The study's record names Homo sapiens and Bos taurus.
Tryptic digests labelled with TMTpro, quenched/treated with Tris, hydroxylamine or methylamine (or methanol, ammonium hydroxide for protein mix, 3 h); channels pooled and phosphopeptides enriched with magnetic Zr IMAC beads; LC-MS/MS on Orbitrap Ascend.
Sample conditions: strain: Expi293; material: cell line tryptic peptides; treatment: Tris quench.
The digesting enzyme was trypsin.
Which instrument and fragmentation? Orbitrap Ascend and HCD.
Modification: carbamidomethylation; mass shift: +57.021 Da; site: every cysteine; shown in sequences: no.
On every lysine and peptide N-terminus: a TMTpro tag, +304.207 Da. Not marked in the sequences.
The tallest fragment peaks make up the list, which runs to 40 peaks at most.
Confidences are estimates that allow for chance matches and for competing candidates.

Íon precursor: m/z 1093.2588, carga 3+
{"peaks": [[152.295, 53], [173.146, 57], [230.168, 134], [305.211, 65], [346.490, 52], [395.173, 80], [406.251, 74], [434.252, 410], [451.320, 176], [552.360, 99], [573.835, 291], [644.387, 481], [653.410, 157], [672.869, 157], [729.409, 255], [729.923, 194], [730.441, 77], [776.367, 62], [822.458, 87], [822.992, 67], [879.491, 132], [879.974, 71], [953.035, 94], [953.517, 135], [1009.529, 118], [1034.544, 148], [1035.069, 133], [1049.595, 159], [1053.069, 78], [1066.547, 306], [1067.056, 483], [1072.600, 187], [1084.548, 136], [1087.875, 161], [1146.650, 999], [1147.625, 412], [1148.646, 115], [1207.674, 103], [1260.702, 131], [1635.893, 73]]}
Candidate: EPLPPIQQHIWNM[Oxidation]LNPPAEVTTK (confidence 90%)
Modified residues: oxidation on M13 | Molecular formula: C137[13C]14H239N33[15N]4O41S | Error: -8.5 ppm | Intensity explained: 65% | Backbone bonds with an ion: 13 of 22 | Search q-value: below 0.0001 | Observed mass: 3276.755 Da | Residues the ladder does not order: P2-L3, P4-Q8, M13-L14, P17-V20
Annotated peaks: 305.211: intact tag | 406.251: a1 | 434.252: b1 | 451.320: y1 | 552.360: y2 | 573.835: y8++ | 644.387: b3 | 653.410: y3 | 672.869: b9++ | 729.409: b10++ | 822.458: b11++ | 879.491: b12++ | 1009.529: b14++ | 1049.595: y7 | 1066.547: b15++ | 1067.056: b15++ M+1 | 1146.650: y8 | 1207.674: b8 | 1260.702: y9